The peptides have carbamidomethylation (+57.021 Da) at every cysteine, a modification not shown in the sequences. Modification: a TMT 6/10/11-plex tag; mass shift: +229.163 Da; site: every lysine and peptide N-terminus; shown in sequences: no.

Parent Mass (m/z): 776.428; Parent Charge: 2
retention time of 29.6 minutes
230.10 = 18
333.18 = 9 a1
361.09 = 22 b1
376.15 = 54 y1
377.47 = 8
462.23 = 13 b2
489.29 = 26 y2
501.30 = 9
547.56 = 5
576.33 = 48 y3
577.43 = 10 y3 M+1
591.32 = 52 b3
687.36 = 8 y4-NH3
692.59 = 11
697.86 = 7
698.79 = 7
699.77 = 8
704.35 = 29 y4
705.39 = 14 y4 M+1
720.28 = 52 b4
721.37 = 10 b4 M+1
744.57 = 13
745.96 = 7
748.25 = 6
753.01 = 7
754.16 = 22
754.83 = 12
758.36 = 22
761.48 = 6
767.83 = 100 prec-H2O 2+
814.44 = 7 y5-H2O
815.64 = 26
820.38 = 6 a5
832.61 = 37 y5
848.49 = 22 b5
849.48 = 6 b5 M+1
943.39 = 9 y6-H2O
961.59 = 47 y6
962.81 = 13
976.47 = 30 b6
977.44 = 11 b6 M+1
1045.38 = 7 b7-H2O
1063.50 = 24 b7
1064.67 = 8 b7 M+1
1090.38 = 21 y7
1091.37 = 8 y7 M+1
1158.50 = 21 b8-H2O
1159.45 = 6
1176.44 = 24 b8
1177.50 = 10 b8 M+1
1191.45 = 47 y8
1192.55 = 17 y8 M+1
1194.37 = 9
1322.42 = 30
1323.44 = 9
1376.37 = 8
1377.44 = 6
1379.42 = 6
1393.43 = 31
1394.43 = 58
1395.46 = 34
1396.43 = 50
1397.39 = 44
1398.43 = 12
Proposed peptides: {"MTEEQQSLK": "99%"}
Modified residues: only the fixed ones; Calculated mass: 1550.8380 Da; Matched intensity: 61%; Cleavages seen: 8 of 8; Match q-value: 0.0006; Taxon: Mus musculus; Measured neutral mass: 1550.841 Da; Residues the ladder does not order: none

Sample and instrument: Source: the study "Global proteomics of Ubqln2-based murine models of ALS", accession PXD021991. The study's record names Homo sapiens and Mus musculus. The study asks how loss or mutation of the proteasome shuttle UBQLN2, linked to familial ALS/FTD, changes the proteome of mouse neural tissue. This dataset is one TMT10-plex of hippocampus from Ubqln2 knockout and wild-type littermate male mice. It was split into 12 high-pH reversed-phase fractions, each analysed by SPS-MS3. Sample conditions: material: hippocampus; tmt channels: Ubqln2 knockout and wild type littermates mixed; method: TMT10-plex SPS-MS3, Orbitrap Fusion; fraction: 2. Cleavage enzyme: trypsin. For these spectra the fragmentation method was CID. Expect fragment mass errors of up to 0.5 m/z.